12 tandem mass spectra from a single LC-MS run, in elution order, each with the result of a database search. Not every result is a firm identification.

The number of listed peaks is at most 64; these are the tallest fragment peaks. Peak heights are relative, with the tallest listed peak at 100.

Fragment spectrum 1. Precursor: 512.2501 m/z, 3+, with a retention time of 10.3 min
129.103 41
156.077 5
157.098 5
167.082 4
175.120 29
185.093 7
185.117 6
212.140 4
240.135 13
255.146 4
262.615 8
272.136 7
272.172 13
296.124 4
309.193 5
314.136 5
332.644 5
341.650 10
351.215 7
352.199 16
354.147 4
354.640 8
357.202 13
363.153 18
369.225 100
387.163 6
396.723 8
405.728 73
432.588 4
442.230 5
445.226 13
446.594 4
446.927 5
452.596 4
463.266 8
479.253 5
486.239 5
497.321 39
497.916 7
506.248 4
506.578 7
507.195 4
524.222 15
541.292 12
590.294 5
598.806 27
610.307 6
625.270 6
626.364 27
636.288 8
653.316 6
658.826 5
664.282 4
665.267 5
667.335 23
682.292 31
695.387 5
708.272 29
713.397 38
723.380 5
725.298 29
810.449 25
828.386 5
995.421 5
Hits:
  (+43.01)-GTHDRDPSEKPPR (secure)
Explained intensity: 75%
Protein: Cytoplasmic 60S subunit biogenesis factor ZNF622 (ZNF622, Q969S3)
Peak labels:
129.103 41 unknown
156.077 5 unknown
157.098 5 internal-PS-CO
167.082 4 internal-PS-H2O
175.120 29 y1
185.093 7 internal-PS
185.117 6 y3^2
212.140 4 unknown
240.135 13 unknown
255.146 4 y2-NH3
262.615 8 unknown
272.136 7 internal-DR
272.172 13 y2
296.124 4 internal-PSE-H2O
309.193 5 unknown
314.136 5 internal-PSE
332.644 5 unknown
341.650 10 unknown
351.215 7 y3-H2O
352.199 16 y3-NH3
354.147 4 b6-H2O^2
354.640 8 b6-NH3^2
357.202 13 y6^2
363.153 18 b6^2
369.225 100 y3
387.163 6 internal-DRD
396.723 8 y7-H2O^2
405.728 73 y7^2
432.588 4 unknown
442.230 5 internal-PSEK
445.226 13 y11^3
446.594 4 unknown
446.927 5 unknown
452.596 4 unknown
463.266 8 unknown
479.253 5 unknown
486.239 5 unknown
497.321 39 y4
497.916 7 unknown
506.248 4 parent-H2O^3
506.578 7 parent-NH3^3
507.195 4 unknown
524.222 15 internal-HDRD
541.292 12 y9^2
590.294 5 y10-NH3^2
598.806 27 y10^2
610.307 6 unknown
625.270 6 unknown
626.364 27 y5
636.288 8 unknown
653.316 6 unknown
658.826 5 y11-NH3^2
664.282 4 unknown
665.267 5 unknown
667.335 23 y11^2
682.292 31 unknown
695.387 5 y6-H2O
708.272 29 b6-NH3
713.397 38 y6
723.380 5 unknown
725.298 29 b6
810.449 25 y7
828.386 5 unknown
995.421 5 unknown

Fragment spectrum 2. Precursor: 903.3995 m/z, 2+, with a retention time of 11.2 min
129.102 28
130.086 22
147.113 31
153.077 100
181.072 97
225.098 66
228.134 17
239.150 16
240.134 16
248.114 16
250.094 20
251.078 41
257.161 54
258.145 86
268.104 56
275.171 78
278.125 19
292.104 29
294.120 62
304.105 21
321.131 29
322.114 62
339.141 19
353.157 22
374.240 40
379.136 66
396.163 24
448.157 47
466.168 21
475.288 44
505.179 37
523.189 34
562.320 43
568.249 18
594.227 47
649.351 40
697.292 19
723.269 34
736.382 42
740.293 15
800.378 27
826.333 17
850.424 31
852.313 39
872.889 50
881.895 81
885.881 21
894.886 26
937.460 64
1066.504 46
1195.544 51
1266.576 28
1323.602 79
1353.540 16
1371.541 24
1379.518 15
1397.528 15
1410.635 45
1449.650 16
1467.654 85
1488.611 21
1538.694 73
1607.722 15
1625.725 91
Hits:
  (+43.01)-HSAGSGAEESNSSSTVQK (secure)
Explained intensity: 60%
Protein: UPF0688 protein C1orf174 (C1orf174, Q8IYL3)
Peak labels:
129.102 28 y1-H2O
130.086 22 y1-NH3
147.113 31 y1
153.077 100 a1
181.072 97 b1
225.098 66 unknown
228.134 17 internal-VQ
239.150 16 unknown
240.134 16 unknown
248.114 16 unknown
250.094 20 b2-H2O
251.078 41 unknown
257.161 54 y2-H2O
258.145 86 y2-NH3
268.104 56 b2
275.171 78 y2
278.125 19 unknown
292.104 29 unknown
294.120 62 unknown
304.105 21 unknown
321.131 29 b3-H2O
322.114 62 unknown
339.141 19 b3
353.157 22 unknown
374.240 40 y3
379.136 66 unknown
396.163 24 b4
448.157 47 unknown
466.168 21 unknown
475.288 44 y4
505.179 37 unknown
523.189 34 unknown
562.320 43 y5
568.249 18 unknown
594.227 47 unknown
649.351 40 y6
697.292 19 unknown
723.269 34 unknown
736.382 42 y7
740.293 15 b8
800.378 27 unknown
826.333 17 unknown
850.424 31 y8
852.313 39 unknown
872.889 50 unknown
881.895 81 unknown
885.881 21 unknown
894.886 26 parent-NH3^2
937.460 64 y9
1066.504 46 y10
1195.544 51 y11
1266.576 28 y12
1323.602 79 y13
1353.540 16 unknown
1371.541 24 unknown
1379.518 15 unknown
1397.528 15 unknown
1410.635 45 y14
1449.650 16 y15-H2O
1467.654 85 y15
1488.611 21 unknown
1538.694 73 y16
1607.722 15 y17-H2O
1625.725 91 y17

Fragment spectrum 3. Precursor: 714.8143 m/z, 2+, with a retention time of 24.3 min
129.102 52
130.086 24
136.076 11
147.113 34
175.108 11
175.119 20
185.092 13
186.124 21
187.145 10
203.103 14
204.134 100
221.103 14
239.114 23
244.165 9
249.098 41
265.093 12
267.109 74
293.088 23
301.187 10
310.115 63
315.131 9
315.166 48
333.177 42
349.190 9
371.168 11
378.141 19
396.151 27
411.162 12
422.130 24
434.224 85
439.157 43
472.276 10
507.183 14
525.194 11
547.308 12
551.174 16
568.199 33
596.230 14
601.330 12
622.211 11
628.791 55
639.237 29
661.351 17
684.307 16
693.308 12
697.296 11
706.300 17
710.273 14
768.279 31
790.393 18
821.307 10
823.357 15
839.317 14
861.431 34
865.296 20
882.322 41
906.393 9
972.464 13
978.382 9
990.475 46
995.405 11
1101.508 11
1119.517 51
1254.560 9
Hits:
  (+43.01)-EHEEAENITEGK (secure)
Explained intensity: 75%
Protein: Solute carrier family 12 member 6 (SLC12A6, Q9UHW9)
Peak labels:
129.102 52 y1-H2O
130.086 24 y1-NH3
136.076 11 unknown
147.113 34 y1
175.108 11 unknown
175.119 20 unknown
185.092 13 unknown
186.124 21 y2-H2O
187.145 10 unknown
203.103 14 unknown
204.134 100 y2
221.103 14 unknown
239.114 23 internal-HE-CO
244.165 9 unknown
249.098 41 internal-HE-H2O
265.093 12 unknown
267.109 74 internal-HE
293.088 23 unknown
301.187 10 unknown
310.115 63 b2
315.131 9 internal-AEN
315.166 48 y3-H2O
333.177 42 y3
349.190 9 unknown
371.168 11 unknown
378.141 19 internal-HEE-H2O
396.151 27 internal-HEE
411.162 12 a3
422.130 24 unknown
434.224 85 y4
439.157 43 b3
472.276 10 unknown
507.183 14 unknown
525.194 11 unknown
547.308 12 y5
551.174 16 unknown
568.199 33 b4
596.230 14 unknown
601.330 12 unknown
622.211 11 unknown
628.791 55 y11^2
639.237 29 b5
661.351 17 y6
684.307 16 unknown
693.308 12 unknown
697.296 11 unknown
706.300 17 parent-NH3^2
710.273 14 unknown
768.279 31 b6
790.393 18 y7
821.307 10 unknown
823.357 15 unknown
839.317 14 unknown
861.431 34 y8
865.296 20 b7-NH3
882.322 41 b7
906.393 9 unknown
972.464 13 y9-H2O
978.382 9 b8-NH3
990.475 46 y9
995.405 11 b8
1101.508 11 y10-H2O
1119.517 51 y10
1254.560 9 unknown

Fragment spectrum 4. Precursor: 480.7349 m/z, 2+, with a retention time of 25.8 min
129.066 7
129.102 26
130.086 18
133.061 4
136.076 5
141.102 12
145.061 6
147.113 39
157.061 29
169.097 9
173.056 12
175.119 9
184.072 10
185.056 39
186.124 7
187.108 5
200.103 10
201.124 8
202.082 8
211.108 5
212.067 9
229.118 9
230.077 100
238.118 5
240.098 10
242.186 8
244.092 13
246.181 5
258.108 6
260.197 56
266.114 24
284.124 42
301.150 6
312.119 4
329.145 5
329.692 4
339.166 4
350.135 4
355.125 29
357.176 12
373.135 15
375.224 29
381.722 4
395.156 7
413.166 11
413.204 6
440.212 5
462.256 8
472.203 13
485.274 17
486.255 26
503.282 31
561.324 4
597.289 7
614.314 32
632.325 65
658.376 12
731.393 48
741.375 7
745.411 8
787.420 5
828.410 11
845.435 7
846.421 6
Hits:
  N(+0.98)NVEQDLK (uncertain)
  NN(+0.98)VEQDLK (uncertain)
The site of the modification is ambiguous.
Protein: Epidermal growth factor receptor substrate 15 (EPS15, P42566)
Peak labels under the best match:
129.066 7 unknown
129.102 26 y1-H2O
130.086 18 y1-NH3
133.061 4 unknown
136.076 5 unknown
141.102 12 unknown
145.061 6 unknown
147.113 39 y1
157.061 29 unknown
169.097 9 unknown
173.056 12 unknown
175.119 9 unknown
184.072 10 unknown
185.056 39 unknown
186.124 7 unknown
187.108 5 unknown
200.103 10 unknown
201.124 8 internal-VE-CO
202.082 8 a2
211.108 5 internal-VE-H2O
212.067 9 b2-H2O
229.118 9 internal-VE
230.077 100 b2
238.118 5 unknown
240.098 10 internal-EQ-H2O
242.186 8 y2-H2O
244.092 13 internal-QD
246.181 5 unknown
258.108 6 internal-EQ
260.197 56 y2
266.114 24 unknown
284.124 42 unknown
301.150 6 a3
312.119 4 b3-NH3
329.145 5 b3
329.692 4 unknown
339.166 4 internal-VEQ-H2O
350.135 4 unknown
355.125 29 internal-EQD-H2O
357.176 12 internal-VEQ
373.135 15 internal-EQD
375.224 29 y3
381.722 4 unknown
395.156 7 unknown
413.166 11 unknown
413.204 6 unknown
440.212 5 unknown
462.256 8 unknown
472.203 13 internal-VEQD
485.274 17 y4-H2O
486.255 26 y4-NH3
503.282 31 y4
561.324 4 unknown
597.289 7 unknown
614.314 32 y5-H2O
632.325 65 y5
658.376 12 unknown
731.393 48 y6
741.375 7 unknown
745.411 8 unknown
787.420 5 unknown
828.410 11 y7-NH3
845.435 7 y7
846.421 6 unknown

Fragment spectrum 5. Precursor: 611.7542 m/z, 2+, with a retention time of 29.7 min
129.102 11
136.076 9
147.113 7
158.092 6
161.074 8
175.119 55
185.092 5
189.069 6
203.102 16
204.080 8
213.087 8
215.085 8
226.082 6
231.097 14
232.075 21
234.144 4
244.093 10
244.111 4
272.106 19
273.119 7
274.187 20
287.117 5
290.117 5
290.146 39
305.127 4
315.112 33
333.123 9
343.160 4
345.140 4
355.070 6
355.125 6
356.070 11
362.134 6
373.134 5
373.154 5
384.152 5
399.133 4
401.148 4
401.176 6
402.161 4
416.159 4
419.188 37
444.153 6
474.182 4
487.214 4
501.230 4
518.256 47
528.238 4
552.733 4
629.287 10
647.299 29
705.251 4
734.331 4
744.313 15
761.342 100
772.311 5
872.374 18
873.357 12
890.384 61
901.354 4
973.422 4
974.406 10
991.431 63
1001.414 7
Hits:
  (+43.01)-GMTENEVEDR (secure)
Explained intensity: 80%
Protein: Cullin-2 (CUL2, Q13617)
Peak labels:
129.102 11 unknown
136.076 9 unknown
147.113 7 unknown
158.092 6 y1-NH3
161.074 8 unknown
175.119 55 y1
185.092 5 unknown
189.069 6 unknown
203.102 16 internal-TE-CO
204.080 8 a2
213.087 8 internal-TE-H2O
215.085 8 unknown
226.082 6 internal-EN-H2O
231.097 14 internal-TE
232.075 21 b2
234.144 4 unknown
244.093 10 internal-EN
244.111 4 unknown
272.106 19 unknown
273.119 7 y2-NH3
274.187 20 unknown
287.117 5 unknown
290.117 5 unknown
290.146 39 y2
305.127 4 a3
315.112 33 b3-H2O
333.123 9 b3
343.160 4 internal-NEV
345.140 4 internal-TEN
355.070 6 unknown
355.125 6 internal-ENE-H2O
356.070 11 unknown
362.134 6 unknown
373.134 5 internal-ENE
373.154 5 unknown
384.152 5 unknown
399.133 4 unknown
401.148 4 unknown
401.176 6 y3-H2O
402.161 4 y3-NH3
416.159 4 unknown
419.188 37 y3
444.153 6 b4-H2O
474.182 4 internal-TENE
487.214 4 y8-H2O^2
501.230 4 y4-NH3
518.256 47 y4
528.238 4 unknown
552.733 4 y9-H2O^2
629.287 10 y5-H2O
647.299 29 y5
705.251 4 b6
734.331 4 unknown
744.313 15 y6-NH3
761.342 100 y6
772.311 5 unknown
872.374 18 y7-H2O
873.357 12 y7-NH3
890.384 61 y7
901.354 4 unknown
973.422 4 y8-H2O
974.406 10 y8-NH3
991.431 63 y8
1001.414 7 unknown

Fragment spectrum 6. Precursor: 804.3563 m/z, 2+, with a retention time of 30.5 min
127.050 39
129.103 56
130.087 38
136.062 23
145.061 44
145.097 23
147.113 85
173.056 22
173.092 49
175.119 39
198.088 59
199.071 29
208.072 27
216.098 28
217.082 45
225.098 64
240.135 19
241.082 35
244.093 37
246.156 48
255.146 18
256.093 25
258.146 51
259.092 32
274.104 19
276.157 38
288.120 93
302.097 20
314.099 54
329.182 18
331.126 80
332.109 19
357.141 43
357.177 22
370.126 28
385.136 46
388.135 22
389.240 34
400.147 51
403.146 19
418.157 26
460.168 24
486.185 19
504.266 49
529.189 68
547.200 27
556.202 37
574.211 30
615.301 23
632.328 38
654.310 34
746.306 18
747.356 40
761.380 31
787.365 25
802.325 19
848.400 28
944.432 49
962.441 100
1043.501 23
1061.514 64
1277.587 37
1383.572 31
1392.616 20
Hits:
  (+43.01)-TADSEVNTDQDIEK (secure)
Explained intensity: 60%
Protein: RING finger protein 214 (RNF214, Q8ND24)
Peak labels:
127.050 39 unknown
129.103 56 y1-H2O
130.087 38 y1-NH3
136.062 23 unknown
145.061 44 b1
145.097 23 unknown
147.113 85 y1
173.056 22 unknown
173.092 49 unknown
175.119 39 unknown
198.088 59 b2-H2O
199.071 29 internal-SE-H2O
208.072 27 unknown
216.098 28 b2
217.082 45 internal-SE
225.098 64 unknown
240.135 19 unknown
241.082 35 unknown
244.093 37 internal-DQ
246.156 48 unknown
255.146 18 unknown
256.093 25 internal-ADS-H2O
258.146 51 y2-H2O
259.092 32 unknown
274.104 19 internal-ADS
276.157 38 y2
288.120 93 unknown
302.097 20 unknown
314.099 54 internal-DSE-H2O
329.182 18 unknown
331.126 80 b3
332.109 19 internal-DSE
357.141 43 unknown
357.177 22 internal-QDI
370.126 28 unknown
385.136 46 unknown
388.135 22 unknown
389.240 34 y3
400.147 51 b4-H2O
403.146 19 internal-ADSE
418.157 26 b4
460.168 24 internal-TDQD
486.185 19 unknown
504.266 49 y4
529.189 68 b5-H2O
547.200 27 b5
556.202 37 unknown
574.211 30 unknown
615.301 23 y5-NH3
632.328 38 y5
654.310 34 unknown
746.306 18 unknown
747.356 40 y6
761.380 31 unknown
787.365 25 unknown
802.325 19 unknown
848.400 28 y7
944.432 49 y8-H2O
962.441 100 y8
1043.501 23 y9-H2O
1061.514 64 y9
1277.587 37 y11
1383.572 31 unknown
1392.616 20 y12

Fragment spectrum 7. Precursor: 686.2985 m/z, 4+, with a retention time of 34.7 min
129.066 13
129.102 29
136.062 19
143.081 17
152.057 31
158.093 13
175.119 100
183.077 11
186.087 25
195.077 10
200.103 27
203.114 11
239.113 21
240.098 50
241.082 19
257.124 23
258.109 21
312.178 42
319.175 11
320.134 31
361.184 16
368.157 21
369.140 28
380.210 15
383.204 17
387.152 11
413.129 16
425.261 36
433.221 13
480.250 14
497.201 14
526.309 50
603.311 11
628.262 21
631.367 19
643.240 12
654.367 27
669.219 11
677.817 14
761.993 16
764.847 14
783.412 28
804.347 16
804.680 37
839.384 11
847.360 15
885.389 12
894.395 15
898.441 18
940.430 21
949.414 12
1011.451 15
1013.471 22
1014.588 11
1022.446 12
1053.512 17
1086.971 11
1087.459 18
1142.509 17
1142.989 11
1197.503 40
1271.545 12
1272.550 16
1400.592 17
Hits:
  (+43.01)-AAQQQEEQEEKEEEDDEQTLHR (secure)
Explained intensity: 41%
Protein: Immunoglobulin-binding protein 1 (IGBP1, P78318)
Peak labels:
129.066 13 unknown
129.102 29 unknown
136.062 19 unknown
143.081 17 unknown
152.057 31 unknown
158.093 13 a2
175.119 100 y1
183.077 11 unknown
186.087 25 b2
195.077 10 unknown
200.103 27 unknown
203.114 11 unknown
239.113 21 unknown
240.098 50 unknown
241.082 19 unknown
257.124 23 unknown
258.109 21 unknown
312.178 42 y2
319.175 11 y5-NH3^2
320.134 31 unknown
361.184 16 unknown
368.157 21 unknown
369.140 28 internal-QEE-H2O
380.210 15 unknown
383.204 17 y6-H2O^2
387.152 11 internal-QEE
413.129 16 unknown
425.261 36 y3
433.221 13 unknown
480.250 14 unknown
497.201 14 unknown
526.309 50 y4
603.311 11 unknown
628.262 21 unknown
631.367 19 unknown
643.240 12 unknown
654.367 27 y5
669.219 11 unknown
677.817 14 unknown
761.993 16 unknown
764.847 14 y12^2
783.412 28 y6
804.347 16 unknown
804.680 37 unknown
839.384 11 unknown
847.360 15 unknown
885.389 12 unknown
894.395 15 unknown
898.441 18 y7
940.430 21 unknown
949.414 12 y15-NH3^2
1011.451 15 unknown
1013.471 22 y8
1014.588 11 unknown
1022.446 12 y16^2
1053.512 17 unknown
1086.971 11 y17^2
1087.459 18 unknown
1142.509 17 y9
1142.989 11 unknown
1197.503 40 unknown
1271.545 12 y10
1272.550 16 y10 M+1
1400.592 17 y11

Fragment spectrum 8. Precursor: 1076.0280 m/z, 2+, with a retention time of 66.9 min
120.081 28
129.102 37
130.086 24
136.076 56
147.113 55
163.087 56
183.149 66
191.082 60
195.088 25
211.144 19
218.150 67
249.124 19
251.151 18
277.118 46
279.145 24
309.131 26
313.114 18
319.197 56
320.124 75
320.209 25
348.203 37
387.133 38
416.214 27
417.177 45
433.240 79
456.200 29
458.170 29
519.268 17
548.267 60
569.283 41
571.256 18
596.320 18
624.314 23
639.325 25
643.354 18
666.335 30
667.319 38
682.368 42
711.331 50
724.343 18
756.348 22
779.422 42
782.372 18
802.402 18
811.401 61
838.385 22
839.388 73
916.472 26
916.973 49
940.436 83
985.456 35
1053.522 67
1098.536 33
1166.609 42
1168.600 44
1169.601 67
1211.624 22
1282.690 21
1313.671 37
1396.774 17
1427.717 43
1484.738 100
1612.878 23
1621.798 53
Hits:
  (+43.01)-FEPIHGNFLLTGAYDNTAK (secure)
Explained intensity: 76%
Protein: U4/U6 small nuclear ribonucleoprotein Prp4 (PRPF4, O43172)
Peak labels:
120.081 28 immonium F
129.102 37 y1-H2O
130.086 24 y1-NH3
136.076 56 immonium Y
147.113 55 y1
163.087 56 a1
183.149 66 internal-PI-CO
191.082 60 b1
195.088 25 internal-HG
211.144 19 internal-PI
218.150 67 y2
249.124 19 unknown
251.151 18 internal-IH
277.118 46 unknown
279.145 24 unknown
309.131 26 internal-HGN
313.114 18 unknown
319.197 56 y3
320.124 75 b2
320.209 25 unknown
348.203 37 internal-PIH
387.133 38 unknown
416.214 27 y4-NH3
417.177 45 b3
433.240 79 y4
456.200 29 internal-HGNF
458.170 29 unknown
519.268 17 internal-PIHGN
548.267 60 y5
569.283 41 unknown
571.256 18 unknown
596.320 18 unknown
624.314 23 unknown
639.325 25 a5
643.354 18 unknown
666.335 30 internal-PIHGNF
667.319 38 b5
682.368 42 unknown
711.331 50 y6
724.343 18 b6
756.348 22 unknown
779.422 42 unknown
782.372 18 y7
802.402 18 b14^2
811.401 61 y15^2
838.385 22 b7
839.388 73 y8
916.472 26 y17^2
916.973 49 y17^2 M+1
940.436 83 y9
985.456 35 b8
1053.522 67 y10
1098.536 33 b9
1166.609 42 y11
1168.600 44 unknown
1169.601 67 unknown
1211.624 22 b10
1282.690 21 unknown
1313.671 37 y12
1396.774 17 unknown
1427.717 43 y13
1484.738 100 y14
1612.878 23 unknown
1621.798 53 y15

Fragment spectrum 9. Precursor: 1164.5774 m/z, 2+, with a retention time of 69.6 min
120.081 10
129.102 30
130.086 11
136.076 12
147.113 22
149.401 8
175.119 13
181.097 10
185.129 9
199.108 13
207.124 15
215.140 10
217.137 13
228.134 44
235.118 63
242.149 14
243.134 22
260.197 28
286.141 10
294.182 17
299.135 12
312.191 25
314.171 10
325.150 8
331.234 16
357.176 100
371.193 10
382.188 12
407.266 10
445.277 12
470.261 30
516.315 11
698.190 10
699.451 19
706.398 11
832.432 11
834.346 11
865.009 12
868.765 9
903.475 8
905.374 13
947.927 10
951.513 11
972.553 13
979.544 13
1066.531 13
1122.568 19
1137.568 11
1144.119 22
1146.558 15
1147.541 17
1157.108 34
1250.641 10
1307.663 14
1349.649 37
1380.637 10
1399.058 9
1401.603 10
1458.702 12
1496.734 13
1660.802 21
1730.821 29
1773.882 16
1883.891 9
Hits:
  (+43.01)-AIELQPHFPDAYC(+57.02)NLANALK (secure)
Explained intensity: 43%
Protein: UDP-N-acetylglucosamine--peptide N-acetylglucosaminyltransferase 110 kDa subunit (OGT, O15294)
Peak labels:
120.081 10 immonium F
129.102 30 y1-H2O
130.086 11 y1-NH3
136.076 12 immonium Y
147.113 22 y1
149.401 8 unknown
175.119 13 unknown
181.097 10 unknown
185.129 9 unknown
199.108 13 unknown
207.124 15 unknown
215.140 10 unknown
217.137 13 unknown
228.134 44 b2
235.118 63 unknown
242.149 14 unknown
243.134 22 unknown
260.197 28 y2
286.141 10 unknown
294.182 17 unknown
299.135 12 unknown
312.191 25 unknown
314.171 10 unknown
325.150 8 unknown
331.234 16 y3
357.176 100 b3
371.193 10 internal-ELQ
382.188 12 internal-PHF
407.266 10 unknown
445.277 12 y4
470.261 30 b4
516.315 11 y5
698.190 10 unknown
699.451 19 unknown
706.398 11 unknown
832.432 11 b7
834.346 11 unknown
865.009 12 unknown
868.765 9 unknown
903.475 8 y8
905.374 13 unknown
947.927 10 unknown
951.513 11 unknown
972.553 13 unknown
979.544 13 unknown
1066.531 13 y9
1122.568 19 unknown
1137.568 11 y10
1144.119 22 unknown
1146.558 15 unknown
1147.541 17 unknown
1157.108 34 unknown
1250.641 10 unknown
1307.663 14 unknown
1349.649 37 y12
1380.637 10 unknown
1399.058 9 unknown
1401.603 10 unknown
1458.702 12 unknown
1496.734 13 y13
1660.802 21 unknown
1730.821 29 y15
1773.882 16 unknown
1883.891 9 b16

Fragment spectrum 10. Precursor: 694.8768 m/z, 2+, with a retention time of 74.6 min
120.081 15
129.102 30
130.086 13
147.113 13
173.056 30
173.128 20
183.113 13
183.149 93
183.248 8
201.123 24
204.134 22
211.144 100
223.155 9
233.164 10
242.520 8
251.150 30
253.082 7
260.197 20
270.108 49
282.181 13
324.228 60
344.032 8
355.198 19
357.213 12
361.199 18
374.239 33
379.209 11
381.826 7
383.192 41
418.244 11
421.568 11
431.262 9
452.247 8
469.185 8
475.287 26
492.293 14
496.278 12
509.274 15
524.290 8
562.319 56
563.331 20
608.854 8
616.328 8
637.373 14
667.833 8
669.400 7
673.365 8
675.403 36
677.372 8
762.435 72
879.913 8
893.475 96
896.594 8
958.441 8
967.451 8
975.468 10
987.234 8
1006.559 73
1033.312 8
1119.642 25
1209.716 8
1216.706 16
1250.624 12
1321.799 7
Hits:
  (+43.01)-EPLLMSISTNLK (secure)
Explained intensity: 71%
Protein: CCR4-NOT transcription complex subunit 1 (CNOT1, A5YKK6)
Peak labels:
120.081 15 unknown
129.102 30 y1-H2O
130.086 13 y1-NH3
147.113 13 y1
173.056 30 b1
173.128 20 internal-SI-CO
183.113 13 internal-SI-H2O
183.149 93 internal-PL-CO
183.248 8 unknown
201.123 24 internal-SI
204.134 22 unknown
211.144 100 internal-PL
223.155 9 unknown
233.164 10 unknown
242.520 8 unknown
251.150 30 unknown
253.082 7 unknown
260.197 20 y2
270.108 49 b2
282.181 13 unknown
324.228 60 internal-PLL
344.032 8 unknown
355.198 19 a3
357.213 12 y3-NH3
361.199 18 unknown
374.239 33 y3
379.209 11 unknown
381.826 7 unknown
383.192 41 b3
418.244 11 unknown
421.568 11 unknown
431.262 9 unknown
452.247 8 unknown
469.185 8 unknown
475.287 26 y4
492.293 14 unknown
496.278 12 b4
509.274 15 unknown
524.290 8 unknown
562.319 56 y5
563.331 20 unknown
608.854 8 y11^2
616.328 8 unknown
637.373 14 unknown
667.833 8 unknown
669.400 7 unknown
673.365 8 unknown
675.403 36 y6
677.372 8 unknown
762.435 72 y7
879.913 8 unknown
893.475 96 y8
896.594 8 unknown
958.441 8 unknown
967.451 8 unknown
975.468 10 unknown
987.234 8 unknown
1006.559 73 y9
1033.312 8 unknown
1119.642 25 y10
1209.716 8 unknown
1216.706 16 y11
1250.624 12 unknown
1321.799 7 unknown

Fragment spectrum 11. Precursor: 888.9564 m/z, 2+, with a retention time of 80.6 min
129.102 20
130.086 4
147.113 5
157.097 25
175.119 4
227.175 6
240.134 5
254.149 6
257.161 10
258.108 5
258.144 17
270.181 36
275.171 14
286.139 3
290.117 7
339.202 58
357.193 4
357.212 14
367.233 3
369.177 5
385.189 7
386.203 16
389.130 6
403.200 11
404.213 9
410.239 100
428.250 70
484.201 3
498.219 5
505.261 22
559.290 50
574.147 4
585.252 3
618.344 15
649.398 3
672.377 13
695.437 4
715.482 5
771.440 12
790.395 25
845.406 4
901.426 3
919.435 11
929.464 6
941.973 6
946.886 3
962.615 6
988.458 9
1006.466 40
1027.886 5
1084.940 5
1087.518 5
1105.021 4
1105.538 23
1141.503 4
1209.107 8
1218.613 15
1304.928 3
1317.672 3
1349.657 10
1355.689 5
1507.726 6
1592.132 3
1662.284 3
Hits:
  (+43.01)-LLSAMLVSEGDLTEQK (secure)
Explained intensity: 84%
Protein: Sister chromatid cohesion protein PDS5 homolog A (PDS5A, Q29RF7)
Peak labels:
129.102 20 a1
130.086 4 y1-NH3
147.113 5 y1
157.097 25 b1
175.119 4 unknown
227.175 6 unknown
240.134 5 unknown
254.149 6 unknown
257.161 10 y2-H2O
258.108 5 internal-EQ
258.144 17 y2-NH3
270.181 36 b2
275.171 14 y2
286.139 3 internal-GDL
290.117 7 internal-SAM
339.202 58 b3-H2O
357.193 4 unknown
357.212 14 b3
367.233 3 unknown
369.177 5 unknown
385.189 7 unknown
386.203 16 y3-H2O
389.130 6 internal-SEGD
403.200 11 internal-LSAM
404.213 9 y3
410.239 100 b4-H2O
428.250 70 b4
484.201 3 unknown
498.219 5 unknown
505.261 22 y4
559.290 50 b5
574.147 4 unknown
585.252 3 unknown
618.344 15 y5
649.398 3 unknown
672.377 13 b6
695.437 4 unknown
715.482 5 unknown
771.440 12 b7
790.395 25 y7
845.406 4 unknown
901.426 3 y8-H2O
919.435 11 y8
929.464 6 unknown
941.973 6 unknown
946.886 3 unknown
962.615 6 unknown
988.458 9 y9-H2O
1006.466 40 y9
1027.886 5 unknown
1084.940 5 unknown
1087.518 5 y10-H2O
1105.021 4 unknown
1105.538 23 y10
1141.503 4 unknown
1209.107 8 unknown
1218.613 15 y11
1304.928 3 unknown
1317.672 3 unknown
1349.657 10 y12
1355.689 5 b13-H2O
1507.726 6 y14
1592.132 3 unknown
1662.284 3 unknown

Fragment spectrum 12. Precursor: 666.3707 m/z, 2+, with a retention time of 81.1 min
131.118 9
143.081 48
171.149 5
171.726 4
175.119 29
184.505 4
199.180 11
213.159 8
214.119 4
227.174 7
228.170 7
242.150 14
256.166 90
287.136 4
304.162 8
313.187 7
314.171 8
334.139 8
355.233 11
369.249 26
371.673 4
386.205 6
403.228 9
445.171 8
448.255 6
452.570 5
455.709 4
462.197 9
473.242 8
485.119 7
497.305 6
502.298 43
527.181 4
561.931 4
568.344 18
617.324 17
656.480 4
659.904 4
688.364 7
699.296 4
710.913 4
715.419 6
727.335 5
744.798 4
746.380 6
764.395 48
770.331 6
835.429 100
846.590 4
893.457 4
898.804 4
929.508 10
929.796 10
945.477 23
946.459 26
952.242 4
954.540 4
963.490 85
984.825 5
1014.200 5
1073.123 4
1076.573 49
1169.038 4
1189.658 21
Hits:
  (+43.01)-VLLQAFDVVER (secure)
Explained intensity: 83%
Protein: TGF-beta-activated kinase 1 and MAP3K7-binding protein 1 (TAB1, Q15750)
Peak labels:
131.118 9 unknown
143.081 48 b1
171.149 5 unknown
171.726 4 unknown
175.119 29 y1
184.505 4 unknown
199.180 11 internal-LL-CO
213.159 8 unknown
214.119 4 unknown
227.174 7 internal-LL
228.170 7 a2
242.150 14 internal-LQ
256.166 90 b2
287.136 4 y2-NH3
304.162 8 y2
313.187 7 internal-LQA
314.171 8 internal-DVV
334.139 8 internal-AFD
355.233 11 internal-LLQ
369.249 26 b3
371.673 4 unknown
386.205 6 y3-NH3
403.228 9 y3
445.171 8 unknown
448.255 6 unknown
452.570 5 unknown
455.709 4 unknown
462.197 9 internal-QAFD
473.242 8 y8-H2O^2
485.119 7 unknown
497.305 6 b4
502.298 43 y4
527.181 4 unknown
561.931 4 unknown
568.344 18 b5
617.324 17 y5
656.480 4 unknown
659.904 4 unknown
688.364 7 unknown
699.296 4 unknown
710.913 4 unknown
715.419 6 b6
727.335 5 unknown
744.798 4 unknown
746.380 6 y6-H2O
764.395 48 y6
770.331 6 unknown
835.429 100 y7
846.590 4 unknown
893.457 4 unknown
898.804 4 unknown
929.508 10 b8
929.796 10 unknown
945.477 23 y8-H2O
946.459 26 y8-NH3
952.242 4 unknown
954.540 4 unknown
963.490 85 y8
984.825 5 unknown
1014.200 5 unknown
1073.123 4 unknown
1076.573 49 y9
1169.038 4 unknown
1189.658 21 y10

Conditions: The sample comes from Homo sapiens. Recorded for this sample: clinical group: histologically normal; time: adult; material: CD4+ T cells; extract: basic reversed-phase peptide fractionation; method: basic reversed-phase fractionation, LTQ Orbitrap Elite; fraction: 13. enzyme=trypsin. Fragmentation by HCD.